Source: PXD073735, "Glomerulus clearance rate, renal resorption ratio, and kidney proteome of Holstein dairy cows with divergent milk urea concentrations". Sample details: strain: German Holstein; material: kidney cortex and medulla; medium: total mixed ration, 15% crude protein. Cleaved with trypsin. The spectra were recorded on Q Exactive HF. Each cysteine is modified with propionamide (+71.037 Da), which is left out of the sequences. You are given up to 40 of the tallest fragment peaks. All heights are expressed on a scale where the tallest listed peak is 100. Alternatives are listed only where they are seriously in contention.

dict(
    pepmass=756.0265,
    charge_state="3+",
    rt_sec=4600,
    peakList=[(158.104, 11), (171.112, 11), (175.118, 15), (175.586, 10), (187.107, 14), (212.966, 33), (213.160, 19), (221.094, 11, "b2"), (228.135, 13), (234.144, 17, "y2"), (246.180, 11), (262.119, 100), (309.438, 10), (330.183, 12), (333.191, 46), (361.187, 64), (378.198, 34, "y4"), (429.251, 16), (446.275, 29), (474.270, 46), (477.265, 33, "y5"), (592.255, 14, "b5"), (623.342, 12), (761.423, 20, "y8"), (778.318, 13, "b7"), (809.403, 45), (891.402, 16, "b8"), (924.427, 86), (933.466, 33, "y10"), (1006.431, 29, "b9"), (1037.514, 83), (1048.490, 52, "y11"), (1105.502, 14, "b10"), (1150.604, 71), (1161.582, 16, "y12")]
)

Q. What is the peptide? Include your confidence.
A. {"YGELEEGIDVLDGDGNLVGSSK": "99%"}
Likely also present: GGFVLLDGETFEVK, charge 2, m/z 755.89; its peaks: y2 246.180, b3 262.119, b4 361.187, b5 474.270, y5 623.342, y7 809.403, y8 924.427, y9 1037.514